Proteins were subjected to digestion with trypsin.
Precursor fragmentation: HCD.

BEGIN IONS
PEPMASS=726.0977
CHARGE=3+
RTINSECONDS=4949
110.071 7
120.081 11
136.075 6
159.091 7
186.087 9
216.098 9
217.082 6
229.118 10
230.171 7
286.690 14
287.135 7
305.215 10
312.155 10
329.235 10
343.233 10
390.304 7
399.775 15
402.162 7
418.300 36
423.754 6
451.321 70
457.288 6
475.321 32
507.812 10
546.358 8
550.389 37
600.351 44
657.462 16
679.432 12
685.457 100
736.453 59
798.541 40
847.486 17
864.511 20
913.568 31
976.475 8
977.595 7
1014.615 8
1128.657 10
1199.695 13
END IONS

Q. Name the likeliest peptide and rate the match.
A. [TMTpro]-IGPILDTNALQGEVK[TMTpro]
Probability correct: 99%

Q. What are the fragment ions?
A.
mz,ion
186.09,internal NA
216.10,internal TN
217.08,internal DT
229.12,internal LD
287.14,internal TNA
305.22,whole tag
390.30,a1
402.16,internal DTNA
418.30,b1
423.75,y5-H2O(2+)
451.32,y1
475.32,b2
550.39,y2
657.46,a4
679.43,y3
685.46,b4
736.45,y4
798.54,b5
847.49,y5-NH3
864.51,y5
913.57,b6
977.60,y6
1014.62,b7
1128.66,b8
1199.70,b9

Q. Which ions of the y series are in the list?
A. y1, y2, y3, y4, y5 and y6.